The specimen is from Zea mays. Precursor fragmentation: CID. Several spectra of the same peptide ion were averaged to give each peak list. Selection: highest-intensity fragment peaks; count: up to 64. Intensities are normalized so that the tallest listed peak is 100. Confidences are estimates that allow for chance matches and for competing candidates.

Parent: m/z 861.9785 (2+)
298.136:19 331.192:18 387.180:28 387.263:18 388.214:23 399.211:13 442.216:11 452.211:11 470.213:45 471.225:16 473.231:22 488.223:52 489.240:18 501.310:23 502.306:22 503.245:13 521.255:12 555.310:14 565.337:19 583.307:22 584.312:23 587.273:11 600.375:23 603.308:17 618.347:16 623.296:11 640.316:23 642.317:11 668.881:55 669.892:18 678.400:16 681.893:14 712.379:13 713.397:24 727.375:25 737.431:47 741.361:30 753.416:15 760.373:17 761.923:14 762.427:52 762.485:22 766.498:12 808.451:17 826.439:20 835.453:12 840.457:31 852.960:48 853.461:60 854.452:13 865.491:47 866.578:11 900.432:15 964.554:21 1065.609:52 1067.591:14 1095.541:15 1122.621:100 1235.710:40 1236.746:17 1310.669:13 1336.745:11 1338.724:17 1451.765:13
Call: AEVSTIGTVQHVNLVR [near certain]
Mods: none | Intensity explained: 58% | Order taken from the database: L14-R16
Identified fragments:
* 387.263 = y3
* 501.310 = y4
* 600.375 = y5
* 737.431 = y6
* 865.491 = y7
* 964.554 = y8
* 1065.609 = y9
* 1122.621 = y10
* 1235.710 = y11
* 618.347 = y11++
* 1336.745 = y12
* 668.881 = y12++
* 712.379 = y13++
* 761.923 = y14++
* 826.439 = y15++
* 387.180 = b4
* 488.223 = b5
* 753.416 = y14-NH3++
* 470.213 = b5-H2O
* 583.307 = b6-H2O
* 640.316 = b7-H2O
* 741.361 = b8-H2O
* 840.457 = b9-H2O
* 603.308 = b12-NH3++
* 852.960 = precursor-H2O++
* 853.461 = precursor-NH3++